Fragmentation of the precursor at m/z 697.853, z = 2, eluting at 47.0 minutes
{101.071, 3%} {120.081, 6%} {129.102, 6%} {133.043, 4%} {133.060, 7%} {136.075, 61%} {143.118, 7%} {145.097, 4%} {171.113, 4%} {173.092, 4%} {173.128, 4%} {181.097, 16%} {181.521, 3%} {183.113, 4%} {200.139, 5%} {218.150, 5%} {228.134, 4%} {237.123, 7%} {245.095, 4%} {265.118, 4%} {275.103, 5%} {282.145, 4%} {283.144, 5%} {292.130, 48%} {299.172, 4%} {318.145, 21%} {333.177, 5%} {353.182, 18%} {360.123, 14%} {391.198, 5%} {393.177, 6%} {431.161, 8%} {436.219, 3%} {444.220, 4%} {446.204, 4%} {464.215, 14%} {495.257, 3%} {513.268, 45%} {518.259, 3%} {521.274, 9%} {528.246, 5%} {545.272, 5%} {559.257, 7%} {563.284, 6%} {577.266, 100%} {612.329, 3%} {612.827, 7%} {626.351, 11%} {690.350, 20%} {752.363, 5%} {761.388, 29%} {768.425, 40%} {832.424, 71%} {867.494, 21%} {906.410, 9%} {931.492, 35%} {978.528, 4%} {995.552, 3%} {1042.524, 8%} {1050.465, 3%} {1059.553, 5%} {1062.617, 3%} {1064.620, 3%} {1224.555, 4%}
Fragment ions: y2 +AK at 218.150; y3 +D at 333.177; y5 +PM[+15.9949] at 577.266; y6 +L at 690.350; y7 +A at 761.388; y8 +A at 832.424; y9 +V at 931.492; y10 +Q at 1059.553; b2 +AT at 173.092; b4 +YQ at 464.215; b5 +V at 563.284; y1-H2O at 129.102; y2-H2O at 200.139; y5-CH4SO at 513.268; y5-H2O at 559.257; y6-CH4SO at 626.351; y8-CH4SO at 768.425; y9-CH4SO at 867.494; y10-CH4SO at 995.552; y10-NH3 at 1042.524; y10-H2O^2 at 521.274; b3-H2O at 318.145; b4-H2O at 446.204; b5-H2O at 545.272; a2 at 145.097; a4 at 436.219; int(VA-CO) at 143.118; int(VA) at 171.113; int(QV) at 228.134; int(TY-CO) at 237.123; int(PM[+15.9949]) at 245.095; int(TY) at 265.118; int(YQ) at 292.130; int(QVA) at 299.172; int(PM[+15.9949]D) at 360.123; int(YQV) at 391.198; int(TYQ) at 393.177; int(PM[+15.9949]DA) at 431.161; immonium Q at 101.071; immonium Y at 136.075
Top hit: ATYQVAALPM[+15.9949]DAK
Certainty: very strong, 99%
Other candidates: none in contention
PTMs: oxidation on M10 | Calculated monoisotopic mass: 1393.6912 Da | Intensity explained: 83% | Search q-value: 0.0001 | Residues the ladder does not order: A1-T2, P9-M10, A12-K13

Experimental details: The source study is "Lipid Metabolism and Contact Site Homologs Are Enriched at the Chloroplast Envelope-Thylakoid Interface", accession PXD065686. The sample was sourced from Lathyrus oleraceus. Sample details: material: chloroplast membrane fraction; extract: sucrose gradient membrane fraction, in-gel tryptic digest. The protease used was trypsin. Spectra were acquired on Orbitrap Eclipse.